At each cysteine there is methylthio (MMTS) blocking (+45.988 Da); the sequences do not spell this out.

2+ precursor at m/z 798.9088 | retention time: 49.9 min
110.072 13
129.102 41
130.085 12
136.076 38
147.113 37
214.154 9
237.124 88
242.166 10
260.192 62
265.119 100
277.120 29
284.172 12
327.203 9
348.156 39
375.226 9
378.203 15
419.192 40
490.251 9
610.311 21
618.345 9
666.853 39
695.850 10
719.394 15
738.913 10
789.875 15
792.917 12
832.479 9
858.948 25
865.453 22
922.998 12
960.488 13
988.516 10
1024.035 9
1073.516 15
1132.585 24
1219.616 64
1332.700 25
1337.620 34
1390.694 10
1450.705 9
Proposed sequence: TYISGDQLTKDDIK (99%)
PTMs: none | Molecular formula: C69H113N17O26 | Calculated monoisotopic mass: 1595.8043 Da | Bond coverage: 10 of 13 | Neutral mass: 1595.803 Da | Residues whose order the peaks leave open: T1-Y2, G5-Q7
Assignments:
110.072 13 ?
129.102 41 y1-H2O
130.085 12 y1-NH3
136.076 38 imm Y
147.113 37 y1
214.154 9 ?
237.124 88 a2
242.166 10 ?
260.192 62 ?
265.119 100 b2
277.120 29 ?
284.172 12 ?
327.203 9 ?
348.156 39 ?
375.226 9 y3
378.203 15 b3
419.192 40 ?
490.251 9 y4
610.311 21 y11(2+)
618.345 9 y5
666.853 39 y12(2+)
695.850 10 ?
719.394 15 y6
738.913 10 ?
789.875 15 ?
792.917 12 ?
832.479 9 y7
858.948 25 ?
865.453 22 ?
922.998 12 ?
960.488 13 ?
988.516 10 ?
1024.035 9 ?
1073.516 15 ?
1132.585 24 y10
1219.616 64 y11
1332.700 25 y12
1337.620 34 b12
1390.694 10 ?
1450.705 9 b13

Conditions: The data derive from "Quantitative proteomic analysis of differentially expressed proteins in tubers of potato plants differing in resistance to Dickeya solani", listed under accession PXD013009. Derived from Solanum tuberosum. Recorded for this sample: material: tuber tissue. The protease used was trypsin. MS used: Q Exactive.